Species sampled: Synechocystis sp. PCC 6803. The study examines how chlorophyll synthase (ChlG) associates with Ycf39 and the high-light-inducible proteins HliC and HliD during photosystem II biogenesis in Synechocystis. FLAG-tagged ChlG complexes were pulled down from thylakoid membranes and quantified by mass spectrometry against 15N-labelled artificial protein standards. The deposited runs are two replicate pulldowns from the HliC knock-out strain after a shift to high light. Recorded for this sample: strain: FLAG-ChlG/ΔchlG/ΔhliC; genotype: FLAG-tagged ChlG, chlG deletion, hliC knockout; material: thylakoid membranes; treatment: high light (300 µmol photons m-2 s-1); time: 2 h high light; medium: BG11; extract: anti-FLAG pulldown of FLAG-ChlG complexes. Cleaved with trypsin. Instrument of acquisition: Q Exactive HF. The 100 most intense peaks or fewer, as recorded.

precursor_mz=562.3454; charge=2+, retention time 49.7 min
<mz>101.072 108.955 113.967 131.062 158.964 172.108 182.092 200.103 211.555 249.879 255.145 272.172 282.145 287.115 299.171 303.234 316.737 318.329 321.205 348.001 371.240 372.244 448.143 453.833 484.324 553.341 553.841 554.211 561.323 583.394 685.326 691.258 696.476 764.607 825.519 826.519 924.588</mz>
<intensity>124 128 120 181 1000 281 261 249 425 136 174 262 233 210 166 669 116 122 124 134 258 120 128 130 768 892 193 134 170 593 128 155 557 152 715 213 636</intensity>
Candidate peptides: {"QAVELVIVPR": "confident, 99%"}
PTMs: none | Chemical formula: C51H90N14O14 | Error: +0.1 ppm | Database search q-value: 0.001 | Protein's organism: Synechocystis sp. | Measured neutral mass: 1122.676 Da | Residues whose order the peaks leave open: Q1-A2, P9-R10
Peak assignments: 553.341 precursor-H2O 2+; 484.324 y(4); 825.519 y(7); 924.588 y(8); 583.394 y(5); 696.476 y(6); 172.108 a(2); 272.172 y(2); 182.092 b(2)-H2O; 371.240 y(3); 200.103 b(2); 282.145 b(3)-NH3; 826.519 y(7) isotope; 553.841 precursor-H2O 2+ isotope; 255.145 y(2)-NH3; 299.171 b(3); 101.072 a(1); 372.244 y(3) isotope